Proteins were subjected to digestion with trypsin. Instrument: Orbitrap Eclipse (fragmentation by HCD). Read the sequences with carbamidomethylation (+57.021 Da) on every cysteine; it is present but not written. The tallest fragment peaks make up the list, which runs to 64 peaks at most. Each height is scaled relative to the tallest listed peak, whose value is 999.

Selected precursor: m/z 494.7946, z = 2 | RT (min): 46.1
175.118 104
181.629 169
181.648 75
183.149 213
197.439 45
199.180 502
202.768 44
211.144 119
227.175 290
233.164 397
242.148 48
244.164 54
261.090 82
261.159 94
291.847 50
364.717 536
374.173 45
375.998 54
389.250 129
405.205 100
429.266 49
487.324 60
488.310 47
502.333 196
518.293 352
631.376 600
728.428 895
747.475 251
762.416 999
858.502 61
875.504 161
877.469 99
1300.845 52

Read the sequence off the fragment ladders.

Precursor neutral mass is 987.575 Da (m/z 494.7946, charge state 2+).

From a start of water plus a proton (19.018), the y ions read from the C-terminal end:
y1 175.118: +156.100 = R
y3 389.250: +214.132 = maybe L/I + T; order not shown
y4 502.333: +113.083 = L/I
y5 631.376: +129.043 = E
y6 762.416: +131.040 = M
y7 875.504: +113.088 = L/I
Last y -> MH+ (whole peptide): 113.08 = L/I

What the steps support is LLMEL(214.132 Da)R; they leave the rest open. Mass does not tell L from I, so L stands for either.

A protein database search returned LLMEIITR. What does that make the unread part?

214.132 = IT (calculated 214.132)
The whole peptide comes to 987.579 Da, against 987.575 measured.

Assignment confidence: confident
Interpreted peaks: 175.118 = y1, 199.180 = a2, 227.175 = b2, 261.090 = internal ME, 374.173 = internal LME, 389.250 = y3, 502.333 = y4, 631.376 = y5, 762.416 = y6, 875.504 = y7